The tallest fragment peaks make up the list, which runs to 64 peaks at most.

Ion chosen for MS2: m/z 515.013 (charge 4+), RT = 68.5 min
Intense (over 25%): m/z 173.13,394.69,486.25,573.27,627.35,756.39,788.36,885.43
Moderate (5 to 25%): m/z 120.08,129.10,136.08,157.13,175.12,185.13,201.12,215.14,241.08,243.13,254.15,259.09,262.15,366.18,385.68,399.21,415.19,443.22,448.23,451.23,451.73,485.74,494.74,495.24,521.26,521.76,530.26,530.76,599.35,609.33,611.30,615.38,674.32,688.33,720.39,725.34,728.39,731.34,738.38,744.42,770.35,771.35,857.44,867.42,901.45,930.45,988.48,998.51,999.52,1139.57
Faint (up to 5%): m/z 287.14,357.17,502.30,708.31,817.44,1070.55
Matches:
1) EREVLEELASLGGTSSHSR (0.98)
Modifications: none
Theoretical neutral mass: 2056.0185 Da
Matched intensity: 84%
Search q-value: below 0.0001
Order not fixed by the main ion series: E1-E3, V4-L5
Labelled peaks:
y8+: 788.36
b7+: 885.43
SL-CO internal: 173.13
b6+: 756.39
y8++: 394.69
b5+: 627.35
y5+: 573.27
y4+: 486.25
y10++ 13C: 495.24
y9++ 13C: 451.73
y11++ 13C: 530.76
y9++: 451.23
y7+: 731.34
y10++: 494.74
y11++: 530.26
a7+: 857.44
b8+ 13C: 999.52
y2+: 262.15
y8-H2O++: 385.68
y9+: 901.45
y6+: 674.32
b8+: 998.51
SL internal: 201.12
y1+: 175.12
y3+: 399.21
LE-CO internal: 215.14
y7++: 366.18
y8-H2O+: 770.35
b7-H2O+: 867.42
y10+: 988.48
a5+: 599.35
LE internal: 243.13
EE-H2O internal: 241.08
y10-H2O++: 485.74
b3+: 415.19
EE internal: 259.09
b7++: 443.22
a6+: 728.39
b5-H2O+: 609.33
LA-CO internal: 157.13
LA internal: 185.13
b6-H2O+: 738.38
y11-H2O++: 521.26
y7-H2O++: 357.17
y5++: 287.14

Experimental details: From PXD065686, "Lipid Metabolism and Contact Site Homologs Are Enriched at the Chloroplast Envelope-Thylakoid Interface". Species of origin: Lathyrus oleraceus. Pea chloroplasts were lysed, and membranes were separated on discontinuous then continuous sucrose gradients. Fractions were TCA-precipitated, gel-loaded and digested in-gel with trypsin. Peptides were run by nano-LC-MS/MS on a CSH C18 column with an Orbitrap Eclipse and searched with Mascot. Conditions of this sample: material: chloroplast membrane fraction; extract: sucrose gradient membrane fraction, in-gel tryptic digest. Digestion: trypsin. The mass spectrometer used for acquisition was Orbitrap Eclipse.